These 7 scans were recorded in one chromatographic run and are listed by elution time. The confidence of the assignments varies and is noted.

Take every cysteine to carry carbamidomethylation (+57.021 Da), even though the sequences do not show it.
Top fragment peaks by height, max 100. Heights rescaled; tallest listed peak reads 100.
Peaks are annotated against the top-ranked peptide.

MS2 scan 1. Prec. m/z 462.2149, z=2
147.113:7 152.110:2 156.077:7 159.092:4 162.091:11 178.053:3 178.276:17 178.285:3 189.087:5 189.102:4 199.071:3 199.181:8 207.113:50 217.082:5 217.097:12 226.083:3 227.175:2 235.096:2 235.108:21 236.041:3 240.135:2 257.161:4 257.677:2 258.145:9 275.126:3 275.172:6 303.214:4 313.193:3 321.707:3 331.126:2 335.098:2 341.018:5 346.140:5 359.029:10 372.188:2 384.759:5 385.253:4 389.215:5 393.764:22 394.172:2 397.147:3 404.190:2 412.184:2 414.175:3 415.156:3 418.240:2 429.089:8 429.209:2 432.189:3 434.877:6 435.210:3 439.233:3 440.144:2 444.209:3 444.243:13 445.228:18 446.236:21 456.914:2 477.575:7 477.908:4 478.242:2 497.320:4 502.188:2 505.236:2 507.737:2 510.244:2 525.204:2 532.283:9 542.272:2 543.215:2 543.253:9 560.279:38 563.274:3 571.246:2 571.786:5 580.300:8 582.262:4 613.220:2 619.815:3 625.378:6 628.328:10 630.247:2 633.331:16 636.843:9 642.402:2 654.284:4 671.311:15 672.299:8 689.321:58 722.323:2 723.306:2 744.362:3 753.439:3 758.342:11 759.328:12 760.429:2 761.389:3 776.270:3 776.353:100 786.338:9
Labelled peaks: 147.113 -> y1 +K, 275.172 -> y2 +Q, 389.215 -> y3 +N, 446.236 -> y4 +G, 560.279 -> y5 +N, 689.321 -> y6 +E, 776.353 -> y7 +S, 235.108 -> b2 +FS, 257.161 -> y2-H2O, 258.145 -> y2-NH3, 372.188 -> y3-NH3, 429.209 -> y4-NH3, 543.253 -> y5-NH3, 671.311 -> y6-H2O, 672.299 -> y6-NH3, 758.342 -> y7-H2O, 759.328 -> y7-NH3, 217.097 -> b2-H2O, 346.140 -> b3-H2O, 207.113 -> a2, 189.087 -> int(SE-CO), 199.071 -> int(SE-H2O), 217.082 -> int(SE), 331.126 -> int(SEN), 414.175 -> int(NGNQ), 415.156 -> int(ENGN)
Possible peptides:
* FSENGNQK - 0.99
Molecular formula: C38H58N12O15 | Calculated mass: 922.4145 Da | Matched intensity: 55%
Further peaks fit a co-eluting peptide: LIRNQQTNDRK, charge 3, m/z 462.59; its peaks: 227.175 -> b2, 303.214 -> y2, 418.240 -> y3, 497.320 -> b4, 532.283 -> y4, 625.378 -> b5, 633.331 -> y5, 753.439 -> b6, 761.389 -> y6

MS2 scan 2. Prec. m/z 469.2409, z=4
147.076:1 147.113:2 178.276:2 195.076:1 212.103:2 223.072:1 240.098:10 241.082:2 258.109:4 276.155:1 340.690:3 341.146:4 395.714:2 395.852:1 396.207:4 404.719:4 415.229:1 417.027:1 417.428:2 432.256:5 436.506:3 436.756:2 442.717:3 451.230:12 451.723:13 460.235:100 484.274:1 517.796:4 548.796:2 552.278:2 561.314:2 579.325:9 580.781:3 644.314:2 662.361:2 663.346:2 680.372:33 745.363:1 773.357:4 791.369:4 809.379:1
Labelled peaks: 147.113 -> y1 +K, 432.256 -> y3 +VW, 415.229 -> y3-NH3
Possible peptides:
* KTPDINSLWQSGDVWK - 0.40
* ITPKM(ox)MFIMWFSGLR - 0.05
The evidence is split between these peptides.

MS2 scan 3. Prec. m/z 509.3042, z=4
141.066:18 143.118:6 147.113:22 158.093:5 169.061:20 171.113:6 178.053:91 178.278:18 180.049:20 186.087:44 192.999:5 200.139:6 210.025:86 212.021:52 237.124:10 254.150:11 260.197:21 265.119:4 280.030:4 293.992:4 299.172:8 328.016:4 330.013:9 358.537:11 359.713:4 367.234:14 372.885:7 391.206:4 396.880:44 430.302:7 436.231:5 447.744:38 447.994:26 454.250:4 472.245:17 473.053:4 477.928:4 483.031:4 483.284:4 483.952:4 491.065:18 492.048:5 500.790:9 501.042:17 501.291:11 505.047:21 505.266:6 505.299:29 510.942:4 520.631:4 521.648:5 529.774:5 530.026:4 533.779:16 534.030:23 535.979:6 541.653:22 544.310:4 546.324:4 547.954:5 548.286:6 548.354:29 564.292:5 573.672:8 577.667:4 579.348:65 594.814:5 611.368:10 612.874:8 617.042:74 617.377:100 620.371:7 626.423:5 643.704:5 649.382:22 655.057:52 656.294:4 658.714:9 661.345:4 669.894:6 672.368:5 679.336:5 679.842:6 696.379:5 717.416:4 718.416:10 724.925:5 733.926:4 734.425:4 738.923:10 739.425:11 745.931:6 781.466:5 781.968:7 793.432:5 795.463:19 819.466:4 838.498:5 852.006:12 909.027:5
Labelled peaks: 147.113 -> y1 +K, 260.197 -> y2 +L, 430.302 -> y4 +AV, 626.423 -> y6 +PV, 548.354 -> y10^2, 612.874 -> y11^2 +E, 669.894 -> y12^2 +N, 733.926 -> y13^2 +Q, 541.653 -> y14^3 +R, 579.348 -> y15^3 +L, 617.042 -> y16^3 +L, 655.057 -> y17^3 +N, 186.087 -> b2 +AN, 299.172 -> b3 +L, 724.925 -> y13-H2O^2, 169.061 -> b2-NH3, 793.432 -> b7-NH3, 696.379 -> b12-NH3^2, 158.093 -> a2, 505.047 -> prec-NH3^4, 367.234 -> int(PVAV), 505.299 -> prec-NH3^4 M+1, 617.377 -> y16^3 M+1, 734.425 -> y13^2 M+1
Possible peptides:
* ANLLRQNEGQRKPVAVLK - 0.99
Molecular formula: C88H156N30O25 | Calculated mass: 2033.1858 Da | Matched intensity: 40%

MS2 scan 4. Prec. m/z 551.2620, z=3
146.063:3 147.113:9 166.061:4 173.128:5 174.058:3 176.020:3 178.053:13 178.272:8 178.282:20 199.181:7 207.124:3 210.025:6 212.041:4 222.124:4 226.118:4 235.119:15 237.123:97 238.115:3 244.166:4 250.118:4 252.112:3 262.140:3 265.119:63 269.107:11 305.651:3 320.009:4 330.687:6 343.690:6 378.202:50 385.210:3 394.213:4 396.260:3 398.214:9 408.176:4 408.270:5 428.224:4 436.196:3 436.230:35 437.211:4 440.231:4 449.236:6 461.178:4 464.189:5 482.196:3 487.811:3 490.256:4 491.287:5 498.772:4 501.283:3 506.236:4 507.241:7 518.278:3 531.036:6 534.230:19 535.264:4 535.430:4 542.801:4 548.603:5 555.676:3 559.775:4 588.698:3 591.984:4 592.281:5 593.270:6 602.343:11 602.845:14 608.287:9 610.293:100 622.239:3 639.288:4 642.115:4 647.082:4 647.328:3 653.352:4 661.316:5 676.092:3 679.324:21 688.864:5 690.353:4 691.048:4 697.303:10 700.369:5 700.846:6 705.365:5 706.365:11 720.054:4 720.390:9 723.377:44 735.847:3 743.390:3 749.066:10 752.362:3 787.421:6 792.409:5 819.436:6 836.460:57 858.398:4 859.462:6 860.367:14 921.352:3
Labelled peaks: 147.113 -> y1 +K, 262.140 -> y2 +D, 507.241 -> y5 +GST, 608.287 -> y6 +T, 679.324 -> y7 +A, 792.409 -> y8 +L, 535.264 -> y10^2 +NY, 697.303 -> b6, 860.367 -> b7 +Y, 661.316 -> y7-H2O, 593.270 -> b11-NH3^2
Possible peptides:
* FHPNSNYLATGSTDK - 0.90
Molecular formula: C72H106N20O25 | Calculated mass: 1650.7638 Da | Matched intensity: 10%

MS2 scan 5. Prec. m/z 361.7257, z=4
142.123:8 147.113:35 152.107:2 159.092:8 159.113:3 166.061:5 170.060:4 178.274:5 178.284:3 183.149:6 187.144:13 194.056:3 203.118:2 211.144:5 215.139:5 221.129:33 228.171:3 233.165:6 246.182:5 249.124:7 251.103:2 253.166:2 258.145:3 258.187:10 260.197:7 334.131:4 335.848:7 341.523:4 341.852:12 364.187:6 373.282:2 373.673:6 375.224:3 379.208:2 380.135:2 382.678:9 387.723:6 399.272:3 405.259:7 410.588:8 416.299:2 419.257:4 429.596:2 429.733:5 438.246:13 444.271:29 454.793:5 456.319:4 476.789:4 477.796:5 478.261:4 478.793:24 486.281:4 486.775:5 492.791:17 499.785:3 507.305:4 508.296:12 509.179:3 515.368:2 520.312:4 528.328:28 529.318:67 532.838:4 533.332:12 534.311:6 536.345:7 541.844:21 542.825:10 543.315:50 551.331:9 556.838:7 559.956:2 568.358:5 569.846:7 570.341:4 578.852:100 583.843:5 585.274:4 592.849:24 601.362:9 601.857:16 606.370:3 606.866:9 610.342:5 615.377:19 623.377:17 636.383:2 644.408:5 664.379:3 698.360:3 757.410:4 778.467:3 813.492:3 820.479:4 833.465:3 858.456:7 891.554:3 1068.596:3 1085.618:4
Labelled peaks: 147.113 -> y1 +K, 246.182 -> y2 +V, 456.319 -> y4 +PL, 813.492 -> y7 +NSR, 541.844 -> y9^2 +IR, 615.377 -> y10^2 +F, 410.588 -> y10^3, 444.271 -> y11^3 +T, 215.139 -> b2 +IT, 1085.618 -> b9, 543.315 -> b9^2, 228.171 -> y2-H2O, 476.789 -> y8-NH3^2, 532.838 -> y9-H2O^2, 533.332 -> y9-NH3^2, 606.370 -> y10-H2O^2, 606.866 -> y10-NH3^2, 1068.596 -> b9-NH3, 534.311 -> b9-H2O^2, 187.144 -> a2
Possible peptides:
* ITFIRNSRPLVK - 0.99
Molecular formula: C66H114N20O16 | Calculated mass: 1442.8722 Da | Matched intensity: 26%

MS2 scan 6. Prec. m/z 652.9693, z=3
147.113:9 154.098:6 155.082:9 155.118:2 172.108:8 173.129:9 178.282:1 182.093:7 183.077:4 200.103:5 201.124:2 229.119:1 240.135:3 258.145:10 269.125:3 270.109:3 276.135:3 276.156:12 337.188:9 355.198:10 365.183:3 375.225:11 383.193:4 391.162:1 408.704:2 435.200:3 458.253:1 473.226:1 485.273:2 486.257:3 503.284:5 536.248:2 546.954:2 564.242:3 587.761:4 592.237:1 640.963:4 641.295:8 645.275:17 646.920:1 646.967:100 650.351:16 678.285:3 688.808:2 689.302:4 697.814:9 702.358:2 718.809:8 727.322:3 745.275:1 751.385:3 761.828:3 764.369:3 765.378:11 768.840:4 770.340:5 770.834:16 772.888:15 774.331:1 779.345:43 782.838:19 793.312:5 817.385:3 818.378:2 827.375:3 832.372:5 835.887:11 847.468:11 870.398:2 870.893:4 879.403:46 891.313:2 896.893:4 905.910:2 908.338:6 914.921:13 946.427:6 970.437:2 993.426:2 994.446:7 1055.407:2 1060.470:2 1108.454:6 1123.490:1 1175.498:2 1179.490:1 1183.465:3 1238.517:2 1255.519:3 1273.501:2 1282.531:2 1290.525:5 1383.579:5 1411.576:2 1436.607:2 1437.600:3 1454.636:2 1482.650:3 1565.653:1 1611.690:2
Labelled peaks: 147.113 -> y1 +K, 276.156 -> y2 +E, 375.225 -> y3 +V, 503.284 -> y4 +Q, 650.351 -> y5 +F, 765.378 -> y6 +D, 383.193 -> y6^2, 994.446 -> y8 +ND, 1123.490 -> y9 +E, 1238.517 -> y10 +D, 697.814 -> y11^2 +R, 779.345 -> y12^2 +Y, 835.887 -> y13^2 +I, 879.403 -> y14^2 +S, 914.921 -> y15^2 +A, 200.103 -> b2 +QA, 258.145 -> y2-H2O, 485.273 -> y4-H2O, 486.257 -> y4-NH3, 688.808 -> y11-H2O^2, 689.302 -> y11-NH3^2, 770.340 -> y12-H2O^2, 770.834 -> y12-NH3^2, 827.375 -> y13-NH3^2, 870.398 -> y14-H2O^2, 870.893 -> y14-NH3^2, 182.093 -> b2-H2O, 183.077 -> b2-NH3, 269.125 -> b3-H2O, 270.109 -> b3-NH3, 702.358 -> b6-NH3, 817.385 -> b7-NH3, 408.704 -> b7-H2O^2, 946.427 -> b8-NH3, 473.226 -> b8-H2O^2, 1060.470 -> b9-NH3, 1175.498 -> b10-NH3, 587.761 -> b10-H2O^2, 1290.525 -> b11-NH3, 645.275 -> b11-H2O^2, 1436.607 -> b12-H2O, 1437.600 -> b12-NH3, 718.809 -> b12-H2O^2, 1565.653 -> b13-NH3, 782.838 -> b13-H2O^2, 832.372 -> b14-H2O^2, 896.893 -> b15-H2O^2, 172.108 -> a2, 646.967 -> prec-H2O^3, 173.129 -> int(SI-CO), 201.124 -> int(SI), 229.119 -> int(VE), 276.135 -> int(FQ), 391.162 -> int(DFQ), 435.200 -> int(YRD), 564.242 -> int(YRDE)
Possible peptides:
* QASIYRDENDDFQVEK - 0.99
Molecular formula: C83H125N23O32 | Calculated mass: 1955.8861 Da | Matched intensity: 75%

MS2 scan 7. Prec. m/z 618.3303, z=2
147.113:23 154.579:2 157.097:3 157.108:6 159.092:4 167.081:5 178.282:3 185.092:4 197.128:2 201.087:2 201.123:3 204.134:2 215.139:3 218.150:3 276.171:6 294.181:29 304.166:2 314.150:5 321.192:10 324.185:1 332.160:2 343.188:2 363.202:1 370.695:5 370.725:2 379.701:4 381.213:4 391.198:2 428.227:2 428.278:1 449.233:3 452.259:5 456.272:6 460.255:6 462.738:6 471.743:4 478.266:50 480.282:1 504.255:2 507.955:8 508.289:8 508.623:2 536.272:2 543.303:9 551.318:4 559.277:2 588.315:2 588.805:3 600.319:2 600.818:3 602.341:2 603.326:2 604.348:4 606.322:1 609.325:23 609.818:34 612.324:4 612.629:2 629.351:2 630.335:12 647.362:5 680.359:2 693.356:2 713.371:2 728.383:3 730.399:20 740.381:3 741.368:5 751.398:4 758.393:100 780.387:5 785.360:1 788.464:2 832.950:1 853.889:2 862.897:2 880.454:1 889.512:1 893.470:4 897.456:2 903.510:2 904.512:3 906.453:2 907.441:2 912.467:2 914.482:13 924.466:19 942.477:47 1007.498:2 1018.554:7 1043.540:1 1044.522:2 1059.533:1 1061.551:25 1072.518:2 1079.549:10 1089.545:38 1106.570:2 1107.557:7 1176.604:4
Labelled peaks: 147.113 -> y1 +K, 294.181 -> y2 +F, 381.213 -> y3 +S, 478.266 -> y4 +P, 606.322 -> y5 +Q, 693.356 -> y6 +S, 780.387 -> y7 +S, 893.470 -> y8 +L, 1079.549 -> y9 +W, 343.188 -> b2 +RW, 456.272 -> b3 +L, 543.303 -> b4 +S, 630.335 -> b5 +S, 758.393 -> b6 +Q, 379.701 -> b6^2, 428.227 -> b7^2 +P, 942.477 -> b8 +S, 471.743 -> b8^2, 1089.545 -> b9 +F, 276.171 -> y2-H2O, 363.202 -> y3-H2O, 460.255 -> y4-H2O, 588.315 -> y5-H2O, 612.324 -> b5-H2O, 740.381 -> b6-H2O, 741.368 -> b6-NH3, 370.695 -> b6-H2O^2, 924.466 -> b8-H2O, 462.738 -> b8-H2O^2, 1072.518 -> b9-NH3, 536.272 -> b9-H2O^2, 428.278 -> a3, 602.341 -> a5, 730.399 -> a6, 914.482 -> a8, 1061.551 -> a9, 609.325 -> prec-H2O^2, 609.818 -> prec-NH3^2, 157.097 -> int(PS-CO), 167.081 -> int(PS-H2O), 185.092 -> int(PS), 201.123 -> int(LS), 314.150 -> int(PSF-H2O), 332.160 -> int(PSF), 159.092 -> imm(W)
Possible peptides:
* RWLSSQPSFK - 0.99
Molecular formula: C57H86N16O15 | Calculated mass: 1234.6459 Da | Matched intensity: 78%

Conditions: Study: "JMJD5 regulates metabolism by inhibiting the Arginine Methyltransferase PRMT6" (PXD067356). The study covers Homo sapiens and Mus musculus. The study asks how the dioxygenase JMJD5 acts on its targets and identifies arginine hydroxylation of ISY1, which then inhibits PRMT6. These runs analyse ISY1 in the presence of wild-type or catalytically dead JMJD5, in triplicate, presumably to detect the JMJD5-dependent hydroxylation. Conditions of this sample: genotype: JMJD5 wild type. The protease used was trypsin. The spectra come from Orbitrap Fusion Lumos, and fragmentation was by HCD.